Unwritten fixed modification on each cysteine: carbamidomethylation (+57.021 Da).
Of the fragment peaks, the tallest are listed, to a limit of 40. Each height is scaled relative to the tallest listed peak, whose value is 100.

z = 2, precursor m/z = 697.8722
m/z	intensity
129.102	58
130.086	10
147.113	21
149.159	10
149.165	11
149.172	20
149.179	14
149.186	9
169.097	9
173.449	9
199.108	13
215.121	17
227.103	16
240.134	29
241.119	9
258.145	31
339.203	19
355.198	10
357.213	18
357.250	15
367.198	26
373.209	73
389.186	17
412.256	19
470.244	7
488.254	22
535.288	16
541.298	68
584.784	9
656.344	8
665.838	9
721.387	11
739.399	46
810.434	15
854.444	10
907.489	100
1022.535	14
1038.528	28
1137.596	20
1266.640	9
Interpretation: KEVMPAPTPAPEK
Confidence: 99%
Next best: none
Matched intensity: 82% | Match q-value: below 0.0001 | From protein: Major outer membrane protein (HMPREF0397_1003, D5RCR8) | Observed mass: 1393.730 Da
Peaks accounted for: 129.10 y1-H2O, 130.09 y1-NH3, 147.11 y1, 169.10 internal-PA, 199.11 internal-PT, 227.10 internal-PE, 240.13 b2-H2O, 241.12 b2-NH3, 258.15 b2, 339.20 b3-H2O, 355.20 y3-H2O, 357.21 b3, 367.20 internal-PAPT, 373.21 y3, 470.24 b4-H2O, 488.25 b4, 535.29 internal-PAPTPA, 541.30 y5, 656.34 b6, 721.39 y7-H2O, 739.40 y7, 810.43 y8, 854.44 b8, 907.49 y9, 1022.54 b10, 1038.53 y10, 1137.60 y11, 1266.64 y12

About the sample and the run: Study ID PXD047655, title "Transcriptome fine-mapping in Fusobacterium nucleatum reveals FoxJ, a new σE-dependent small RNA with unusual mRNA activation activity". Species of origin: Fusobacterium nucleatum subsp. nucleatum ATCC 23726. Conditions of this sample: strain: ATCC 23726; material: cells; genome: NZ_CP028109.1. Digestion protease: trypsin. The instrument in this experiment was Orbitrap Fusion; ions were fragmented by HCD.